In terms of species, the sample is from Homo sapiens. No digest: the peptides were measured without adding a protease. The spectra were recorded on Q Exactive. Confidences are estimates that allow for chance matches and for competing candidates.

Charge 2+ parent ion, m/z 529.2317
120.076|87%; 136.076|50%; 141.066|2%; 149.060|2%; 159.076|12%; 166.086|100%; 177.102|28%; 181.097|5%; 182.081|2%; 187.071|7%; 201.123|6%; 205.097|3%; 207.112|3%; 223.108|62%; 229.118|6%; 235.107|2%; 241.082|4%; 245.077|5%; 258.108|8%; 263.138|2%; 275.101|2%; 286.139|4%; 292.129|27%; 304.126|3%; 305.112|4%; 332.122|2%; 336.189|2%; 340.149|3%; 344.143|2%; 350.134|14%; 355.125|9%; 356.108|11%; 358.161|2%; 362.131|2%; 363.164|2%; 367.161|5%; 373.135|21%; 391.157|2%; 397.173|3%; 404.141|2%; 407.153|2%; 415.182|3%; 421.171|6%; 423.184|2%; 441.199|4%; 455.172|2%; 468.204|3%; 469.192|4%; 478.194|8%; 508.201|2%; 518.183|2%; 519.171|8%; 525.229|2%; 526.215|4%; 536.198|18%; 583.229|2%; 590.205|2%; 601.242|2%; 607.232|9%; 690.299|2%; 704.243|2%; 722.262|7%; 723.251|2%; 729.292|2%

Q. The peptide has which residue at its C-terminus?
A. Phenylalanine, i.e. F.

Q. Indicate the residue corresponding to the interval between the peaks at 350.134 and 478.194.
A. A difference of 128.060 is observed; it matches glutamine (Q), residue mass 128.059.

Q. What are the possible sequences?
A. DAYQEDLGF, 0.99

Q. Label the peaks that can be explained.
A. 136.076 -> imm. Y, 159.076 -> a2, 166.086 -> y1, 187.071 -> b2, 201.123 -> int(DL-CO), 205.097 -> y2-H2O, 207.112 -> int(AY-CO), 223.108 -> y2, 229.118 -> int(DL), 235.107 -> int(AY), 245.077 -> int(ED), 258.108 -> int(QE), 286.139 -> int(DLG), 292.129 -> int(YQ), 332.122 -> b3-H2O, 336.189 -> y3, 340.149 -> int(EDL-H2O), 350.134 -> b3, 355.125 -> int(QED-H2O), 358.161 -> int(EDL), 363.164 -> int(AYQ), 373.135 -> int(QED), 415.182 -> int(EDLG), 421.171 -> int(YQE), 478.194 -> b4, 536.198 -> int(YQED), 590.205 -> b5-NH3, 607.232 -> b5, 722.262 -> b6